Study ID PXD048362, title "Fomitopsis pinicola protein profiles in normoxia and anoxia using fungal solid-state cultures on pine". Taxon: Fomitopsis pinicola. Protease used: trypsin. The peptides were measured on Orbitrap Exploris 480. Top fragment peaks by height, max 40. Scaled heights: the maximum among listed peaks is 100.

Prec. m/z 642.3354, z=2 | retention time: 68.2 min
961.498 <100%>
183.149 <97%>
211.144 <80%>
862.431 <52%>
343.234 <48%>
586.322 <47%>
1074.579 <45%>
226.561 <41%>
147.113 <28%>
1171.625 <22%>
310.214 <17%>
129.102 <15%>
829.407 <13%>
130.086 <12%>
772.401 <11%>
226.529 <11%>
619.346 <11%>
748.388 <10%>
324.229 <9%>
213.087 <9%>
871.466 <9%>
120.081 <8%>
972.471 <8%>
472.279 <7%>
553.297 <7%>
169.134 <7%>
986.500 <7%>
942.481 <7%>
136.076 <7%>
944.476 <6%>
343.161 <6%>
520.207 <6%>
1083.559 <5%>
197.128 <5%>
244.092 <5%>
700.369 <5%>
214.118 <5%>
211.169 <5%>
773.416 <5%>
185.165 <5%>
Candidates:
  LSPDVYSYLAR (confidence 90%)
PTMs: none
Formula: C59H90N14O18
Precursor error: +0.4 ppm
Backbone bonds with an ion: 4 of 10
What each peak is: imm. Y (136.08); y6 (772.40); y7 (871.47); y8 (986.50); y9 (1083.56)
Likely co-fragmented peptide: IPIVNEFEPVK/2 at m/z 642.86, with y1 (147.11); b2 (211.14); b3 (324.23); y3 (343.23); y4 (472.28); y5 (619.35); y6 (748.39); y7 (862.43); y8 (961.50); y9 (1074.58)